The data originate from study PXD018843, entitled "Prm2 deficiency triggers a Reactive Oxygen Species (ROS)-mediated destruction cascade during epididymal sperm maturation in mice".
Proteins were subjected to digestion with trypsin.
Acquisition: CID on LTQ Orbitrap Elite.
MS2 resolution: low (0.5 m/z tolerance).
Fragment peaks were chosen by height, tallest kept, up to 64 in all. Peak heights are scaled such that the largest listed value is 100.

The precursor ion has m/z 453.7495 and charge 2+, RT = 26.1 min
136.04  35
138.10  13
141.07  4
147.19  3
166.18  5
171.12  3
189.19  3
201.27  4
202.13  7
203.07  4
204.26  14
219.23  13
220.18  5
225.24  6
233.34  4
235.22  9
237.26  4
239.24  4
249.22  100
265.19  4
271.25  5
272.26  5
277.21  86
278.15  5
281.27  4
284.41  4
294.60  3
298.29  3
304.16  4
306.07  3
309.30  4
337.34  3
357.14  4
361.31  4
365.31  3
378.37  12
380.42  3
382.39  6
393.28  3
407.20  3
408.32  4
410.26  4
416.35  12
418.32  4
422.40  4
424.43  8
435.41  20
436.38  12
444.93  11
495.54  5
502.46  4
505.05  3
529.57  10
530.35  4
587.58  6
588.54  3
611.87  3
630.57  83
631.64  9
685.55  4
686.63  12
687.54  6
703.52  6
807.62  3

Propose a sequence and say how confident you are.
IYTLPDGK (prob. 0.95)

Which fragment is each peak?
249.22: a(2) | 277.21: b(2) | 630.57: y(6) | 136.04: imm. Y | 204.26: y(2) | 378.37: b(3) | 416.35: y(4) | 444.93: p-H2O++ | 529.57: y(5) | 631.64: y(6) 13C | 703.52: b(6) | 685.55: b(6)-H2O | 147.19: y(1)

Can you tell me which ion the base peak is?
m/z 249.22 is assigned as a(2), that is, the first 2 residues (IY), charge 1+, minus CO.

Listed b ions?
b2, b3 and b6.

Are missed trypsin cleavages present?
There are none.

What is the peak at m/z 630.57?
The annotation at m/z 630.57 is y(6), which stands for the last 6 residues (TLPDGK), charge 1+.